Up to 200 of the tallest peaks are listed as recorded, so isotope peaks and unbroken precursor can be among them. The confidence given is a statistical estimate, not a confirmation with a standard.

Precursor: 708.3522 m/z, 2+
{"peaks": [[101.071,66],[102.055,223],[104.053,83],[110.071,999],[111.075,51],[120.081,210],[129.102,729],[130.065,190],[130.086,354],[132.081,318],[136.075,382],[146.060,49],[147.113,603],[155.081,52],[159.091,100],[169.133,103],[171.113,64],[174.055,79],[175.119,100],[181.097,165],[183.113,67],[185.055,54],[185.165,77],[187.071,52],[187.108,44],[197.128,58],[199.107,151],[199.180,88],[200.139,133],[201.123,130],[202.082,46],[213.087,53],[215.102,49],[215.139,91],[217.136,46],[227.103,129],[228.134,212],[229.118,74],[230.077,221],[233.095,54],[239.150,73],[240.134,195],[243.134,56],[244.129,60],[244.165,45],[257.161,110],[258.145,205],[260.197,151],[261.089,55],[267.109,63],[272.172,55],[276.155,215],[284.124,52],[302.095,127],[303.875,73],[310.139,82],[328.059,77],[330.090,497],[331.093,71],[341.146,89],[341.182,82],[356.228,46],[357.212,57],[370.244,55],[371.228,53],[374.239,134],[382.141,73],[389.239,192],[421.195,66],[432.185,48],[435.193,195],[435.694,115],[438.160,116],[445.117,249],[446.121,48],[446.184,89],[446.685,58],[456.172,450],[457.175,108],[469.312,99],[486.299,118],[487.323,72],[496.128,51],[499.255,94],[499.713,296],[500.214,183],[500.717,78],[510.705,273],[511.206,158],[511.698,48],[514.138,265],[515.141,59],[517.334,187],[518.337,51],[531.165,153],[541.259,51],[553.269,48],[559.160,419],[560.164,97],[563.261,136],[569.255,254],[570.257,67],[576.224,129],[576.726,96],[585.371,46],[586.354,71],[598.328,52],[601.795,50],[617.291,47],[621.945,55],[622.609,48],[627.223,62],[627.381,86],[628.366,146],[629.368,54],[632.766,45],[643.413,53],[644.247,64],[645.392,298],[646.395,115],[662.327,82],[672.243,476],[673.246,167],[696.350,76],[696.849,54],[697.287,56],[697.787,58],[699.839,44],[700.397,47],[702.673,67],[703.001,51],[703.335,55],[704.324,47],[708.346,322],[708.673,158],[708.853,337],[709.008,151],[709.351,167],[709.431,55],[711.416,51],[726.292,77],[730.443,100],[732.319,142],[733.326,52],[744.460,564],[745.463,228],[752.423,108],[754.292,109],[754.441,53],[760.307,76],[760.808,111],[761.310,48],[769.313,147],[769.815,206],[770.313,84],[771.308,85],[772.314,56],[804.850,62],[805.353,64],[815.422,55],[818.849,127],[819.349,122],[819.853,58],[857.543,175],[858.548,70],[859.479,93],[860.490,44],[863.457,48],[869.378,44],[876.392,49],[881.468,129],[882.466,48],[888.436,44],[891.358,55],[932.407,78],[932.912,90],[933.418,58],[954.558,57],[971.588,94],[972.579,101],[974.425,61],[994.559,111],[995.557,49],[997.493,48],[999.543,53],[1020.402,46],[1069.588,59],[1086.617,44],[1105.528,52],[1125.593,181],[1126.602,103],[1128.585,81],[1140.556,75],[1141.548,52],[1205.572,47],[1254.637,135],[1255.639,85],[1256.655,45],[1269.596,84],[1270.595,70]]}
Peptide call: C[+39.9949]WDNLVQKLEK (confidence 75%)
Neutral mass: 1414.690 Da
Matched peaks: 147.113 (y1); 276.155 (y2); 389.239 (y3); 517.334 (y4); 645.392 (y5); 744.460 (y6); 857.543 (y7); 971.588 (y8); 486.299 (y8^2+); 1086.617 (y9); 330.090 (b2); 445.117 (b3); 559.160 (b4); 672.243 (b5); 771.308 (b6); 1140.556 (b9); 1269.596 (b10); 129.102 (y1-H2O); 130.086 (y1-NH3); 258.145 (y2-H2O); 371.228 (y3-H2O); 627.381 (y5-H2O); 628.366 (y5-NH3); 954.558 (y8-NH3); 1069.588 (y9-NH3); 754.292 (b6-NH3); 302.095 (a2); 531.165 (a4); 644.247 (a5); 699.839 (parent-NH3^2+); 356.228 (internal-VQK); 370.244 (internal-QKL); 469.312 (internal-LVQK); 101.071 (imm Q); 102.055 (imm E); 159.091 (imm W); 331.093 (b2 13C); 446.121 (b3 13C); 518.337 (y4 13C); 560.164 (b4 13C); 629.368 (y5-NH3 13C); 646.395 (y5 13C); 673.246 (b5 13C); 745.463 (y6 13C); 772.314 (b6 13C); 858.548 (y7 13C); 1270.595 (b10 13C)

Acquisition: Origin (species): Homo sapiens. Sample details: material: right atrium biopsy; clinical group: mitral valve regurgitation; fraction: 3. Digested with trypsin. These are HCD spectra acquired on Q Exactive.